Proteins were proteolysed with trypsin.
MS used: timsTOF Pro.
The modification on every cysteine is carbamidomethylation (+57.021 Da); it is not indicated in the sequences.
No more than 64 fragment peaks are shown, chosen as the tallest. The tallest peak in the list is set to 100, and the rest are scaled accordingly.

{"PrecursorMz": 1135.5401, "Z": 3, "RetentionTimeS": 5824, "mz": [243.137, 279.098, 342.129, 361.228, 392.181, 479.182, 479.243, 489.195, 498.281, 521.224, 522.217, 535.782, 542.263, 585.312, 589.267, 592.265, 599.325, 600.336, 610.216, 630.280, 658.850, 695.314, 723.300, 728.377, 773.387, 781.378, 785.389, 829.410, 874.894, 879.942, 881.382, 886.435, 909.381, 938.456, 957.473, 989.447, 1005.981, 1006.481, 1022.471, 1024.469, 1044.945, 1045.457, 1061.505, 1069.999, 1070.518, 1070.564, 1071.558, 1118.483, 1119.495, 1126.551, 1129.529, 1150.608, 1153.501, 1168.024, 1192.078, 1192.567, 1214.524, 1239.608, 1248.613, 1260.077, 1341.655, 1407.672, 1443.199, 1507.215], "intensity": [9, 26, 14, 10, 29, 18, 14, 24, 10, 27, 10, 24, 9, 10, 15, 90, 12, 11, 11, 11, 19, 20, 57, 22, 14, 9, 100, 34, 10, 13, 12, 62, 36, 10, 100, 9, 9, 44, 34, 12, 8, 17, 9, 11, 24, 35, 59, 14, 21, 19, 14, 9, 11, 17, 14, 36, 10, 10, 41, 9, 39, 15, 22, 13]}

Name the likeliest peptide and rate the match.
DYIEAMWLMLQHDTPEDFVIATGETHSVR
Certainty: very high, 99%

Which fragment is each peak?
- 279.098: b2
- 342.129: int(PED)
- 392.181: b3
- 479.243: y9++
- 489.195: int(PEDF)
- 498.281: y4
- 521.224: b4
- 535.782: y10++
- 585.312: y11++
- 592.265: b5
- 599.325: y5
- 658.850: y12++
- 723.300: b6
- 728.377: y6
- 785.389: y7
- 829.410: y15++
- 879.942: y16++
- 881.382: a7
- 886.435: y8
- 909.381: b7
- 957.473: y9
- 1005.981: y18++
- 1022.471: b8
- 1044.945: b17++
- 1061.505: y19-NH3++
- 1069.999: y19++
- 1070.564: y10
- 1118.483: b18++
- 1126.551: y20++
- 1129.529: precursor-H2O+++
- 1153.501: b9
- 1168.024: b19++
- 1192.078: y21++
- 1239.608: y22-H2O++
- 1248.613: y22++
- 1260.077: b21++
- 1341.655: y23++
- 1507.215: y26++

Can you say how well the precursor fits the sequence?
Theoretical m/z = 1135.5357, thus error = +3.9 ppm.